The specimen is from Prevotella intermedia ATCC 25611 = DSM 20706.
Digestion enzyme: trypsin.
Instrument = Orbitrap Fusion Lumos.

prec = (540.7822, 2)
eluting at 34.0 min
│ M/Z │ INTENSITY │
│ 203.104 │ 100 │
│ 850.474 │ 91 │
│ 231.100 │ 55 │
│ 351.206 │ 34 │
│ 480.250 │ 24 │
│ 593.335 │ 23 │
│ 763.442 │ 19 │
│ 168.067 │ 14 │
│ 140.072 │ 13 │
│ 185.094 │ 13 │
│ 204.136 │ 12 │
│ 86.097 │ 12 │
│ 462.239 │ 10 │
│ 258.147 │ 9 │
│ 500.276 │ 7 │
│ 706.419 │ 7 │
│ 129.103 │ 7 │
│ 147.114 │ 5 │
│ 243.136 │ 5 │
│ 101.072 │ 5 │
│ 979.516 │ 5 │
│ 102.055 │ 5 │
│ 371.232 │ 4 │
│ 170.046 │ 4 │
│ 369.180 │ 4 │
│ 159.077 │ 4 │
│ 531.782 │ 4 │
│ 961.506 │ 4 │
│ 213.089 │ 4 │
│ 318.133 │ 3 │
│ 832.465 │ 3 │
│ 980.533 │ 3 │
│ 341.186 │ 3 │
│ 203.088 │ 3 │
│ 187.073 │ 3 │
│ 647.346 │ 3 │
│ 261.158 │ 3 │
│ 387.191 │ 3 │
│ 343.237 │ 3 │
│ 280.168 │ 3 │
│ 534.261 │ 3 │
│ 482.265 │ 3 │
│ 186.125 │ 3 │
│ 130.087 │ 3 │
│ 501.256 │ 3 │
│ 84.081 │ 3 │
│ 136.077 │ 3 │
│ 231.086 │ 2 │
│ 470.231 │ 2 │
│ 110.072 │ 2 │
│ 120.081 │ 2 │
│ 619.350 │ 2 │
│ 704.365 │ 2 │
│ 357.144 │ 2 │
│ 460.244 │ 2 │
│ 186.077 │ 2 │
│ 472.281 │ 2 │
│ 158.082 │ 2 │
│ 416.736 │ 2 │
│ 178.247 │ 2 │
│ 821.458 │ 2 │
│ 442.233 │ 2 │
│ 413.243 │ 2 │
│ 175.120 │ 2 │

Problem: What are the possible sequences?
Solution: TESGLIEFGK
Confidence: near certain

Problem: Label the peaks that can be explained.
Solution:
mz,ion
147.11,y1
204.14,y2
351.21,y3
480.25,y4
593.34,y5
706.42,y6
763.44,y7
850.47,y8
979.52,y9
231.10,b2
318.13,b3
129.10,y1-H2O
130.09,y1-NH3
186.13,y2-H2O
462.24,y4-H2O
832.47,y8-H2O
416.74,y8-H2O++
961.51,y9-H2O
213.09,b2-H2O
357.14,b4-H2O
470.23,b5-H2O
203.10,a2
531.78,prec-H2O++
243.14,internal-IE
258.15,internal-SGL
371.23,internal-SGLI
387.19,internal-ESGL
413.24,internal-GLIE
84.08,immonium K-NH3
86.10,immonium L/I
102.06,immonium E
120.08,immonium F

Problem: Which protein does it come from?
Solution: 2,6-beta-D-fructofuranosidase (CTM50_06875, A0A2D3NBH7), residues 516 to 525; it is shared, with other genes numbering 14.

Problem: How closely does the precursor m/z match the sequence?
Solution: Referenced to the computed m/z of 540.7822, the error is 0.0 ppm.

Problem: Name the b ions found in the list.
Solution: b2 and b3.

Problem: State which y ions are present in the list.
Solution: y1, y2, y3, y4, y5, y6, y7, y8 and y9.